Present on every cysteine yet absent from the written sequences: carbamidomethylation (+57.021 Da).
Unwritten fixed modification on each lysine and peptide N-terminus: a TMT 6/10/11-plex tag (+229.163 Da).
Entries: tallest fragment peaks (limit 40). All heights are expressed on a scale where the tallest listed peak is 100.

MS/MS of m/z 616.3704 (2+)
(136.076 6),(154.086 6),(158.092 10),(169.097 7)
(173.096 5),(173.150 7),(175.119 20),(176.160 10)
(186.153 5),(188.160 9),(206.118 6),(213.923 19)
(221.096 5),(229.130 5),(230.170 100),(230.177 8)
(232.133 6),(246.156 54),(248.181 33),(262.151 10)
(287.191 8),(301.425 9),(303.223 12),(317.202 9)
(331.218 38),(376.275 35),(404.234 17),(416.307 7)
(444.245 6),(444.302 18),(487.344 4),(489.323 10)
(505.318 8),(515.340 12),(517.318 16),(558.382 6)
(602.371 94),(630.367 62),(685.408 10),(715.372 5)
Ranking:
1) TIADPEK	98%
Calculated mass: 1230.7225 Da | Explained intensity: 55% | Bonds covered: 6 of 6 | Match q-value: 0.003 | From protein: E3 ubiquitin-protein ligase UBR2 (Ubr2, Q6WKZ8) | Protein positions: 1143-1149 | Protein's organism: Mus musculus | Order not fixed by the main ion series: none
Peak assignments:
(136.076 6) "n/a",(154.086 6) "n/a",(158.092 10) "n/a",(169.097 7) "n/a"
(173.096 5) "n/a",(173.150 7) "n/a",(175.119 20) "n/a",(176.160 10) "n/a"
(186.153 5) "n/a",(188.160 9) "n/a",(206.118 6) "n/a",(213.923 19) "n/a"
(221.096 5) "n/a",(229.130 5) "n/a",(230.170 100) "whole tag",(230.177 8) "n/a"
(232.133 6) "n/a",(246.156 54) "n/a",(248.181 33) "n/a",(262.151 10) "n/a"
(287.191 8) "n/a",(301.425 9) "n/a",(303.223 12) "a1+",(317.202 9) "n/a"
(331.218 38) "b1+",(376.275 35) "y1+",(404.234 17) "n/a",(416.307 7) "a2+"
(444.245 6) "n/a",(444.302 18) "b2+",(487.344 4) "a3+",(489.323 10) "n/a"
(505.318 8) "y2+",(515.340 12) "b3+",(517.318 16) "n/a",(558.382 6) "n/a"
(602.371 94) "y3+",(630.367 62) "b4+",(685.408 10) "n/a",(715.372 5) "n/a"

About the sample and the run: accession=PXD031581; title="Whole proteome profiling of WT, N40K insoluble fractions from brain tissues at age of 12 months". The origin of the sample is Mus musculus. Sample details: run type: fraction series; material: hippocampus; time: 12 months of age; extract: RIPA-insoluble fraction (8 M urea, 2% SDS); tmt mix: wild type and N40K transgenic; fraction: 36. Protease used: trypsin. Which instrument and fragmentation? Q Exactive HF and HCD.